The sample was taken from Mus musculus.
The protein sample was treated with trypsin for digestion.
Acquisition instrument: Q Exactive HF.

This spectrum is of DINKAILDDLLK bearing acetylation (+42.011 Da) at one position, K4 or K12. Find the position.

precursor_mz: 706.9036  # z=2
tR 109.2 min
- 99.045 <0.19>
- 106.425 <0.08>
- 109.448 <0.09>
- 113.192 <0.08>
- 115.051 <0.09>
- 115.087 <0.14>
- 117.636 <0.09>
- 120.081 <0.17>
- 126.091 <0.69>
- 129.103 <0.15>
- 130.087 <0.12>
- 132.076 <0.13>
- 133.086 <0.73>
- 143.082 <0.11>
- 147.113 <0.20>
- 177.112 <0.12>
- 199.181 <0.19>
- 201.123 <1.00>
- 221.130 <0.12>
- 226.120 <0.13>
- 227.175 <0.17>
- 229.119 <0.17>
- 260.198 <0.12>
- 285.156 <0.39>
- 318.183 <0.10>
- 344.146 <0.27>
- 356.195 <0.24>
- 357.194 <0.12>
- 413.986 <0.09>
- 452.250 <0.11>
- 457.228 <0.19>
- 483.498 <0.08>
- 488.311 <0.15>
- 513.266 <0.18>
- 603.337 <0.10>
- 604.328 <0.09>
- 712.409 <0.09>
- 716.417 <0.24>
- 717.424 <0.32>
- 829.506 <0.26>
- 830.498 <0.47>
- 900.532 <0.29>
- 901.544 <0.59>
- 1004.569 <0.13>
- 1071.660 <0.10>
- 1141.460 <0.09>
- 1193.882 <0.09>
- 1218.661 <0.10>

The site is K4: DINK(ac)AILDDLLK. The assignment to K4 agrees with y1 at 147.113, y6 at 716.417 and y7 at 829.506, while the assignment to K12 does not.

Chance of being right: 99%
Identified fragments:
ion	m/z
y1	147.11
y2	260.20
y4	488.31
y5	603.34
y6	716.42
y7	829.51
b2	229.12
b4	513.27
y1-H2O	129.10
y1-NH3	130.09
a2	201.12
internal LDD	344.15
internal NK(ac)A	356.20
internal ILDD	457.23
Imm-K(ac)-NH3	126.09